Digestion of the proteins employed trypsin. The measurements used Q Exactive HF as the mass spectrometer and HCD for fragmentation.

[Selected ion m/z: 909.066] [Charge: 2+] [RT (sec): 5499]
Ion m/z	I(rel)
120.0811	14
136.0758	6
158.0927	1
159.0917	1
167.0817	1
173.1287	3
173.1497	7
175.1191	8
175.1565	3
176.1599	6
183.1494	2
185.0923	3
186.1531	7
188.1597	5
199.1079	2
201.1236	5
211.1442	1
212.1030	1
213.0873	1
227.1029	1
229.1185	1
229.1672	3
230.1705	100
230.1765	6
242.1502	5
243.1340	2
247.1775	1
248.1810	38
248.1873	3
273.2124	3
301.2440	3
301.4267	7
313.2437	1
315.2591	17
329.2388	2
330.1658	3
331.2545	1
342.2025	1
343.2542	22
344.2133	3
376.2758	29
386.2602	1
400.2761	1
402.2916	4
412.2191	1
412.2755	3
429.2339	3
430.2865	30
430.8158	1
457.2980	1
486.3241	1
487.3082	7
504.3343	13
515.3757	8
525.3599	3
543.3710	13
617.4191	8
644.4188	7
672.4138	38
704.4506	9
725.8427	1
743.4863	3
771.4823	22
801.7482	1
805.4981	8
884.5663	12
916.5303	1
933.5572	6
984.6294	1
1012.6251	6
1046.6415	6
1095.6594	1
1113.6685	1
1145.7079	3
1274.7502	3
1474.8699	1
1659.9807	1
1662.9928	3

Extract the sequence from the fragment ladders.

Converting the precursor at m/z 909.066 (2+) to neutral mass gives 1816.117 Da.

For the y series, read from the C-terminus and start from water plus a proton (19.018):
y1 376.2758: +357.2580 = K(+229.16)
y2 504.3343: +128.0585 = Q
y3 617.4191: +113.0848 = L/I
y4 704.4506: +87.0315 = S
y5 805.4981: +101.0475 = T
y6 933.5572: +128.0591 = Q
y7 1046.6415: +113.0843 = L/I
y8 1145.7079: +99.0664 = V
y9 1274.7502: +129.0423 = E
y11 1474.8699: +200.1197 = a gap that could be L/I + S, or T + V
From the final y ion to the full peptide (MH+): 342.25 = L/I with the terminal +229.16

b ladder, starting at 1.007 for a proton, read from the N-terminus:
b1 343.2542: +342.2469 = L/I with the terminal +229.16
b2 430.2865: +87.0323 = S
b3 543.3710: +113.0845 = L/I
b4 672.4138: +129.0428 = E
b5 771.4823: +99.0685 = V
b6 884.5663: +113.0840 = L/I
b7 1012.6251: +128.0588 = Q
b8 1113.6685: +101.0434 = T

(+229.16)-LSIEVLQTSLQK(+229.16) is the matched peptide, and its calculated mass is 1816.108 Da. The mass differences alone cannot distinguish L from I.

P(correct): 99%
Peak labels: int. SI-CO at 173.13, int. SI at 201.12, int. EV at 229.12, intact tag at 230.17, int. LQ at 242.15, int. IE at 243.13, a1 at 315.26, int. SIE at 330.17, int. IEV at 342.20, b1 at 343.25, y1 at 376.28, a2 at 402.29, b2-H2O at 412.28, int. SIEV at 429.23, b2 at 430.29, y2-H2O at 486.32, y2-NH3 at 487.31, y2 at 504.33, a3 at 515.38, b3-H2O at 525.36, b3 at 543.37, y3 at 617.42, a4 at 644.42, b4 at 672.41, y4 at 704.45, a5 at 743.49, b5 at 771.48, y5 at 805.50, b6 at 884.57, y6-NH3 at 916.53, y6 at 933.56, a7 at 984.63, b7 at 1012.63, y7 at 1046.64, b8-H2O at 1095.66, b8 at 1113.67, y8 at 1145.71, y9 at 1274.75, y11 at 1474.87